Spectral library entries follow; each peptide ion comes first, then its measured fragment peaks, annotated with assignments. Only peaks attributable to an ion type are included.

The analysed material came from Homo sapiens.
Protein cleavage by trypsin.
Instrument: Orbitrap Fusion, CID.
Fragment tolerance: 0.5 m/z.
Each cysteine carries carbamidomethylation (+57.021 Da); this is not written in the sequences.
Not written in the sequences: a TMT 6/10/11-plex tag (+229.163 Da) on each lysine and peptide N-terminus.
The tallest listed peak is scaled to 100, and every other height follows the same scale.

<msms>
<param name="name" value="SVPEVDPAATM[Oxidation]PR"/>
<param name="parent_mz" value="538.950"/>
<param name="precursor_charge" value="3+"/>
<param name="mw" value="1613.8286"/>
<moz>272.34 380.46 428.94 437.90 477.53 503.33 512.79 548.51 591.31 598.93 642.33 662.26 663.46 720.97 741.30 759.24 856.65</moz>
<intensity>9 100 15 22 24 8 27 12 12 12 19 6 21 6 13 16 49</intensity>
<annotation>"y2" "y7(2+)" "b6(2+) or y8-H2O(2+)" "y8(2+)" "b7(2+)" "y4-NH3" "b8(2+)" "b9(2+)" "y5" "b10(2+)" "b4" "y6" "b11-H2O(2+)" "b12(2+)" "b5 or y7-H2O" "y7" "b6"</annotation>
</msms>
Confidence: 0.99

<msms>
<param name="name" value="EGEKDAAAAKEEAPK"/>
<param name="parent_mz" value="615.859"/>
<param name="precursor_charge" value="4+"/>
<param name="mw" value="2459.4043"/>
<moz>376.34 473.44 509.47 544.60 580.24 596.83 639.71 651.59 663.55 701.56 722.44</moz>
<intensity>12 74 86 29 57 26 67 24 27 26 100</intensity>
<annotation>"y1" "y2" "b5(2+)" "y3 or b6(2+)" "b7(2+) or y6(2+)" "b11(3+)" "y12(3+) or b12(3+)" "y8(2+) or b9(2+)" "b13(3+)" "y14(3+)" "y10(2+)"</annotation>
</msms>
Confidence: 0.99